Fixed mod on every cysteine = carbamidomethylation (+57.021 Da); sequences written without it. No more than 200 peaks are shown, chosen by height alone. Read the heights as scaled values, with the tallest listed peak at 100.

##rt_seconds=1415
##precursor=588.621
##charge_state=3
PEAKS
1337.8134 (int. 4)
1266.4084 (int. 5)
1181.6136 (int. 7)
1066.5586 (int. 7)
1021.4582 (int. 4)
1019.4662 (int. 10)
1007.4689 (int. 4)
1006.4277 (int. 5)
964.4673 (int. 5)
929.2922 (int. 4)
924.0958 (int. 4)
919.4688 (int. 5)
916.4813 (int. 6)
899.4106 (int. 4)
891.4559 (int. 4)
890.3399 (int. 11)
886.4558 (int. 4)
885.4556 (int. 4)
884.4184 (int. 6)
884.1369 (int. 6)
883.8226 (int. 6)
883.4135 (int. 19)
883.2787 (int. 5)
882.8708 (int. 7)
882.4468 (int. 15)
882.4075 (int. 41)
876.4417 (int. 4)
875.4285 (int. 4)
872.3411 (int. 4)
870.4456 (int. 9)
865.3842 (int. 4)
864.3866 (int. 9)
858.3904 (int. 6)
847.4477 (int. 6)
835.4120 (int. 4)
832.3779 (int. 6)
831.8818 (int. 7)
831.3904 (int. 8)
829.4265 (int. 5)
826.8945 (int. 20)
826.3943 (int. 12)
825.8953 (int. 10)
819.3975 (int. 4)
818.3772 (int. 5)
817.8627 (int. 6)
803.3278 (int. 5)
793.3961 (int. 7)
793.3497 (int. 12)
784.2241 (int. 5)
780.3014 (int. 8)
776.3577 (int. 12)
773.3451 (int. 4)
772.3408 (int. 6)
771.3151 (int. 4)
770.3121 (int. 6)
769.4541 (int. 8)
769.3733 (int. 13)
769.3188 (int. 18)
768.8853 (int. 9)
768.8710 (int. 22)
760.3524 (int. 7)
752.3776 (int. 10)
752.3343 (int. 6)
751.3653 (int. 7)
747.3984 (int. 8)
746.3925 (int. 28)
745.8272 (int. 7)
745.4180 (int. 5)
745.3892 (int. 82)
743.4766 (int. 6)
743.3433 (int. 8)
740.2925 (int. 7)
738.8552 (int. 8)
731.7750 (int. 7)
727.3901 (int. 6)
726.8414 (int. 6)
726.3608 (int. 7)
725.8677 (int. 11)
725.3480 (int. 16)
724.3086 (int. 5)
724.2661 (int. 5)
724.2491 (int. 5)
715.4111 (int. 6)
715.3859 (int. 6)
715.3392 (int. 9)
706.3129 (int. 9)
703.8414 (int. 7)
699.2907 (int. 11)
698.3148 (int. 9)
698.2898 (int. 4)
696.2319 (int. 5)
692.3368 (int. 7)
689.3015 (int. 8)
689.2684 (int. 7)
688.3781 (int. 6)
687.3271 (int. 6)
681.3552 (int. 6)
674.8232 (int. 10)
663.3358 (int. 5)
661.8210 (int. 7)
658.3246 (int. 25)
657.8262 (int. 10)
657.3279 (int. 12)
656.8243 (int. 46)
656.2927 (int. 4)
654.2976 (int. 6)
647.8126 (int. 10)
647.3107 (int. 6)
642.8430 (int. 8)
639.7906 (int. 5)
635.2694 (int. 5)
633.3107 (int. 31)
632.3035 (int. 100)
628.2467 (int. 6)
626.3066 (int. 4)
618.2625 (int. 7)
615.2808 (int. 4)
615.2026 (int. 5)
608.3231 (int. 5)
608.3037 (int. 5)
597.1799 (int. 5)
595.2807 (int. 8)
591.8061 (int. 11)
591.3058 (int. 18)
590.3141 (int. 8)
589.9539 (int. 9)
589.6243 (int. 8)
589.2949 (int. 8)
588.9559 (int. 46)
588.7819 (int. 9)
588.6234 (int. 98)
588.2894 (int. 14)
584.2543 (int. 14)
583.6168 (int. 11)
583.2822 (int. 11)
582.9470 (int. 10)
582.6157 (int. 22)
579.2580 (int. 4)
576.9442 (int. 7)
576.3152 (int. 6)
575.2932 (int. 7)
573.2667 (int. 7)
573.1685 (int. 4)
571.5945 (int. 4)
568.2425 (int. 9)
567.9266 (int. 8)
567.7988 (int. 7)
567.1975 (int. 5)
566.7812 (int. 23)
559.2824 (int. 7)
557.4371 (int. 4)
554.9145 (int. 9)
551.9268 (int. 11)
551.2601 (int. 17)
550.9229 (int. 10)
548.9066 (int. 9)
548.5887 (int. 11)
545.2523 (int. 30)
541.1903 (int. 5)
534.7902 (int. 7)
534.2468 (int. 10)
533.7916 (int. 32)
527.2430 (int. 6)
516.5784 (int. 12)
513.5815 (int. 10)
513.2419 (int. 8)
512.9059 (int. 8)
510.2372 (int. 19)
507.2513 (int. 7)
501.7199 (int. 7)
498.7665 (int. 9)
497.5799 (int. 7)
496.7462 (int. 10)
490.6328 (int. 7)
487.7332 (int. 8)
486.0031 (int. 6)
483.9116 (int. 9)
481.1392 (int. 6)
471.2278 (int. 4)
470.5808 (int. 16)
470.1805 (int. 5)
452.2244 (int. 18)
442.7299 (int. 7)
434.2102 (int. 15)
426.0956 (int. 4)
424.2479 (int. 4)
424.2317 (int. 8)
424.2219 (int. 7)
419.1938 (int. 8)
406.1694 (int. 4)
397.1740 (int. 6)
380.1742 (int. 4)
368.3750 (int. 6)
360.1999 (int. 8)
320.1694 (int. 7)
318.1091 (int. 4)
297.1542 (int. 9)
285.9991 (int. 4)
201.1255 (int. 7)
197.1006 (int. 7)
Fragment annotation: 297.1542 = b3-H2O; 318.1091 = int. MN(+0.98)A; 360.1999 = y3; 424.2317 = a4; 434.2102 = b4-H2O; 452.2244 = b4; 470.1805 = int. NSHM; 471.2278 = y4-NH3; 501.7199 = b9-NH3++; 510.2372 = b9++; 533.7916 = y10++; 566.7812 = b10++; 575.2932 = y5; 582.6157 = precursor-H2O+++; 582.9470 = precursor-H2O+++ iso1; 583.2822 = precursor-H2O+++ iso2; 583.6168 = precursor-H2O+++ iso3; 588.6234 = precursor+++; 588.9559 = precursor+++ iso1; 589.2949 = precursor+++ iso2; 589.6243 = precursor+++ iso3; 591.3058 = y11++; 591.8061 = y11++ iso1; 595.2807 = b11++; 615.2808 = y6-NH3; 632.3035 = y6; 633.3107 = y6 iso1; 647.8126 = y12-H2O++; 656.8243 = y12++; 657.3279 = y12++ iso1; 657.8262 = y12++ iso2; 698.2898 = b6; 725.3480 = y13++; 727.3901 = y7-H2O; 745.3892 = y7; 746.3925 = y7 iso1; 747.3984 = y7 iso2; 760.3524 = y14-NH3++; 768.8710 = y14++; 769.3188 = b7; 769.3733 = y14++ iso1; 825.8953 = y15++; 826.3943 = y15++ iso1; 826.8945 = y15++ iso2; 864.3866 = b8-H2O; 865.3842 = b8-H2O iso1; 882.4075 = b8; 882.4468 = y8; 1019.4662 = b9; 1066.5586 = y10; 1181.6136 = y11
ID: LNSHMN(+0.98)ALHLGSQANR 99%
Modified residues: deamidation on N6
Neutral mass: 1762.841 Da

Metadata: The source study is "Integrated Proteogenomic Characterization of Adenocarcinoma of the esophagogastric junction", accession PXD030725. The material is from Homo sapiens. Tissue ground under liquid nitrogen, lysed, TCA precipitated, trypsin digested; phosphopeptides enriched by IMAC; nanoElute reversed-phase gradient, timsTOF Pro in PASEF mode. Experimental condition: material: esophagogastric junction tissue. The proteins were cleaved with trypsin.